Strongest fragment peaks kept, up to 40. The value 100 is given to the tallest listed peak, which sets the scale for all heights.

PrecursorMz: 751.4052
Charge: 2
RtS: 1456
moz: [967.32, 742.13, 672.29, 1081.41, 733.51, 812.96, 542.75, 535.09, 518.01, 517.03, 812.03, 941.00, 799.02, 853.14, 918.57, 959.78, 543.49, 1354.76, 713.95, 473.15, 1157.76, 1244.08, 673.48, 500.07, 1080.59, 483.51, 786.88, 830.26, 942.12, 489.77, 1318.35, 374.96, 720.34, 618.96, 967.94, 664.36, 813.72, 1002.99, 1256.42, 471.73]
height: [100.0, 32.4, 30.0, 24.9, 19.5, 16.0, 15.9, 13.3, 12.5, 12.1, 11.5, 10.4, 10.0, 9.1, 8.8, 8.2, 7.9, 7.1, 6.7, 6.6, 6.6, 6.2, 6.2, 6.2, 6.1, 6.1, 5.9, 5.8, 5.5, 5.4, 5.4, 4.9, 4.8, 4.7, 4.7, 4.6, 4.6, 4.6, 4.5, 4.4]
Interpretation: VGTYNPVVEPAEVK, 99%
Modifications: none; Calculated monoisotopic mass: 1500.7824 Da; Explained intensity: 52%; Backbone bonds with an ion: 5 of 13; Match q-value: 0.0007; From protein: Small ribosomal subunit protein bS16 (rpsP, A0A2T5IAE5); Protein positions: 37-50; Taxon: Trichococcus patagoniensis; Measured neutral mass: 1500.796 Da; Order not fixed by the main ion series: V1-Y4, P6-V8, E9-A11, V13-K14
What each peak is:
374.96: y3
517.03: b5-H2O
518.01: b5-NH3
535.09: b5
664.36: y12-H2O(2+)
672.29: y6
742.13: precursor-H2O(2+)
830.26: b8
967.32: y9
1081.41: y10
1256.42: b12

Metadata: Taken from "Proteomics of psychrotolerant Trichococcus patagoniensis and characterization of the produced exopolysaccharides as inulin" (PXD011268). organism=Trichococcus patagoniensis. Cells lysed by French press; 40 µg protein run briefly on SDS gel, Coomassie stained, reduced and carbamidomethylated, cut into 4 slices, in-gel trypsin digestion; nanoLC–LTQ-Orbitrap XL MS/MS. The sample: strain: DSM 18806T; material: cells; treatment: growth at 0 °C; extract: French press lysate, in-gel tryptic digest; fraction: gel slice d. Protease for the digest: trypsin. Fragmentation technique: CID. MS2 resolution: low (0.5 m/z tolerance).